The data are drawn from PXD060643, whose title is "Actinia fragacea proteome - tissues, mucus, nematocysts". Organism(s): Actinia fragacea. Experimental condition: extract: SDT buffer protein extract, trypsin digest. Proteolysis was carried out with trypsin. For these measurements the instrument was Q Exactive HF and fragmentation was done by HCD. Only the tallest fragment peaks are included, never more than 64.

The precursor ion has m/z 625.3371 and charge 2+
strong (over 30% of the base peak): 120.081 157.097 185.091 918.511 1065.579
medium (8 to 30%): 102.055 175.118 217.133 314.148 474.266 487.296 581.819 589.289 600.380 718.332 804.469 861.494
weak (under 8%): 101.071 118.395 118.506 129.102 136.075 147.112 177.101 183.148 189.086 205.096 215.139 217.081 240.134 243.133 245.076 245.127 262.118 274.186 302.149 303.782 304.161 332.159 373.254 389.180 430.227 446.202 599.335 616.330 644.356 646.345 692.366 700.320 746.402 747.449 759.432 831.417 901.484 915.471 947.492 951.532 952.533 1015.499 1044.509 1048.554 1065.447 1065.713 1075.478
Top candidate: SPFGGGFINVVR
How sure: confident
Lower-ranked matches: none close
Molecular formula: C58H88N16O15 | Theoretical neutral mass: 1248.6615 Da | Mass error: -1.5 ppm | Matched intensity: 81% | Bonds covered: 11 of 11 | Specificity: one end was not made by the enzyme | Residues the ladder does not order: none
Peak annotations: 175.118 y1, 274.186 y2, 373.254 y3, 487.296 y4, 600.380 y5, 747.449 y6, 804.469 y7, 861.494 y8, 918.511 y9, 1065.579 y10, 581.819 y11^2+, 185.091 b2, 332.159 b3, 389.180 b4, 446.202 b5, 901.484 y9-17, 1048.554 y10-17, 314.148 b3-18, 157.097 a2, 304.161 a3, 616.330 parent-18^2+, 177.101 int FG-28, 205.096 int FG, 217.133 int PF-28, 245.127 int PF, 262.118 int FGG, 302.149 int PFG, 474.266 int FINV, 120.081 immonium F